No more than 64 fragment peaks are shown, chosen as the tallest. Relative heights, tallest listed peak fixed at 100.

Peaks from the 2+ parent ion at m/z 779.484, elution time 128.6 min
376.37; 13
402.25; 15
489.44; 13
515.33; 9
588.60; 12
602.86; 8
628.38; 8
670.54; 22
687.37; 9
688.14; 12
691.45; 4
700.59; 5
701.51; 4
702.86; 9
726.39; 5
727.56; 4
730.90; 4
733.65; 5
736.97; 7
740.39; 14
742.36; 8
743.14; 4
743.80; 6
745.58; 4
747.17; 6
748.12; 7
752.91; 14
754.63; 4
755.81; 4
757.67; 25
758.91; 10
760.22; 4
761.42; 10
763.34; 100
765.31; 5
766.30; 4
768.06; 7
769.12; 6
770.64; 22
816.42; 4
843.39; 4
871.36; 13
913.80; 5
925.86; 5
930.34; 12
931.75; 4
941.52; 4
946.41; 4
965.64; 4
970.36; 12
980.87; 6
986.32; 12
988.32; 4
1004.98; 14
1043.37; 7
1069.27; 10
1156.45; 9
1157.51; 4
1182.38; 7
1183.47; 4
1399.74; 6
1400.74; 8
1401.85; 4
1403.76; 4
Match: [TMT6plex]-GDIINEVVLK[TMT6plex] [99%]
Modifications: a TMT 6/10/11-plex tag on the N-terminus and a TMT 6/10/11-plex tag on K10; Calculated monoisotopic mass: 1556.9543 Da; Explained intensity: 28%; Source protein: Torsin-3A (TOR3A, Q9H497); Position in protein: 277-286; Stretches of unproven order: G1-D2
Labelled peaks:
376.37 → y1
402.25 → b2
489.44 → y2
515.33 → b3
588.60 → y3
628.38 → b4
687.37 → y4
742.36 → b5
770.64 → parent-H2O^2
816.42 → y5
843.39 → a6
871.36 → b6
930.34 → y6
970.36 → b7
1156.45 → y8
1157.51 → y8 M+1

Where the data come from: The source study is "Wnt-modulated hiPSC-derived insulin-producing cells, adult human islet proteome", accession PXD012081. The biological source of the sample is Homo sapiens. The sample: run type: fraction series; material: hiPSC-derived pancreatic endocrine cells and adult pancreatic islets (mixed in TMT pool); extract: basic pH reversed-phase peptide fraction. Digestion enzyme: trypsin. Run on Orbitrap Fusion, fragmented with CID. Fragments were measured at unit resolution, so match them within 0.5 m/z.